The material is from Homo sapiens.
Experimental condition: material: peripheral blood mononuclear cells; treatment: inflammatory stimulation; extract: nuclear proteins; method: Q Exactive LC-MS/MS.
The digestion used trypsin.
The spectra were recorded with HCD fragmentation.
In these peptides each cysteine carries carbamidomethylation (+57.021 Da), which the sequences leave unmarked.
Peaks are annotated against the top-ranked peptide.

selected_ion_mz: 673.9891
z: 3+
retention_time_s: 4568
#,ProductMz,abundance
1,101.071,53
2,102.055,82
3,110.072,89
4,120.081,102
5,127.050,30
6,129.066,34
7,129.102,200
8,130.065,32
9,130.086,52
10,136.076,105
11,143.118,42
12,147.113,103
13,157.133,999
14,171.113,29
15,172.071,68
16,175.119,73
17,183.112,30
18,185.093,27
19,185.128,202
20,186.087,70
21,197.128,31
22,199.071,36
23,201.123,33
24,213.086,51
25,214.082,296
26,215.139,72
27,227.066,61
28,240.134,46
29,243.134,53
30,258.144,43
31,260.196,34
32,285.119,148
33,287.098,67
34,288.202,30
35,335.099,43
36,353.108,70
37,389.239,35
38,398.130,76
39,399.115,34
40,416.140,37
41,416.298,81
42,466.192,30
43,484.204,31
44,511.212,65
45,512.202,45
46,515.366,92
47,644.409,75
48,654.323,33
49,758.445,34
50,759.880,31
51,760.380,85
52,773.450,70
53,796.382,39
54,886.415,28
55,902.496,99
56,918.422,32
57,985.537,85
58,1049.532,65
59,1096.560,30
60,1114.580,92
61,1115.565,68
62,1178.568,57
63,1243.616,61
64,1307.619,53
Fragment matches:
147.113,y1 +K
260.196,y2 +L
416.298,y3 +R
515.366,y4 +V
644.409,y5 +E
773.450,y6 +E
902.496,y7 +E
1049.532,y8 +M[Oxidation]
1178.568,y9 +E
1307.619,y10 +E
796.382,y13++ +GNL
918.422,y15++ +ED
185.128,b2 +AI
129.102,y1-H2O
130.086,y1-NH3
985.537,y8-CH4SO
1114.580,y9-CH4SO
1243.616,y10-CH4SO
886.415,y15-CH4SO++
157.133,a2
172.071,internal GN
215.139,internal IE-CO
243.134,internal IE
287.098,internal DGN
416.140,internal EDGN
102.055,imm. E
Best candidate: AIEDGNLEEM[Oxidation]EEEVRLK - 0.99
Modified residues: oxidation on M10
Elemental formula: C83H138N22O34S
Mass error: -0.6 ppm
From protein: SWI/SNF-related matrix-associated actin-dependent regulator of chromatin subfamily A member 2 (SMARCA2, P51531)
Neutral mass: 2018.945 Da